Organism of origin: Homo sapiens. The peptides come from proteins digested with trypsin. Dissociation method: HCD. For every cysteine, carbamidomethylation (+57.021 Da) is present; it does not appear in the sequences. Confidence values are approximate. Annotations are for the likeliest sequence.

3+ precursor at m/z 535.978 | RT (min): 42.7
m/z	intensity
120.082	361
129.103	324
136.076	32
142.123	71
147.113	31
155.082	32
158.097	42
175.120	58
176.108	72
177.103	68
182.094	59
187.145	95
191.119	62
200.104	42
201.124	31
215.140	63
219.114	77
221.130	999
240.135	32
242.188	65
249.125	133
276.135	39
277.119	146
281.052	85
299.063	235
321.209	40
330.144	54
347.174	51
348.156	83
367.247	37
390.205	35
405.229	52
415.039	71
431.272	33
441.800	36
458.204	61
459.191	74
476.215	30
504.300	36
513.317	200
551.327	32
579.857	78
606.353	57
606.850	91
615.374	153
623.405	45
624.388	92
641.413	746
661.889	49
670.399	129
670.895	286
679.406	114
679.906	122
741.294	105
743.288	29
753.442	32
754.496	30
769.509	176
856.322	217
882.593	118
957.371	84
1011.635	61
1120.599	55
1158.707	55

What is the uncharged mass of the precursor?
1604.912 Da; that is (m/z − 1.00728) times 3.

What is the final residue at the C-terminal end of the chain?
Lysine, written K.

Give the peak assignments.
147.113,y1
431.272,y3
641.413,y5
321.209,y5^2
769.509,y6
882.593,y7
441.800,y7^2
1011.635,y8
1158.707,y9
579.857,y9^2
615.374,y10^2
679.406,y11^2
249.125,b2
129.103,y1-H2O
624.388,y5-NH3
670.399,y11-H2O^2
670.895,y11-NH3^2
221.130,a2
191.119,AF-CO internal
200.104,QA internal
219.114,AF internal
242.188,LK internal
276.135,FQ internal
277.119,FE internal
330.144,AFE-H2O internal
347.174,FQA internal
348.156,AFE internal
367.247,PLR internal
390.205,FEL internal
476.215,QAFE internal
120.082,imm(F)
679.906,y11^2 isotope

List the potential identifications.
TFQAFELKPLRQK (very high, 99%)

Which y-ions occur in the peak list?
y1, y3, y5, y6, y7, y8, y9, y10 and y11.

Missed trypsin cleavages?
1, after R11.

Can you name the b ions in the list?
b2.

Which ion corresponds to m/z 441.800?
m/z 441.800, ion y7^2, the last 7 residues (LKPLRQK), charge 2+.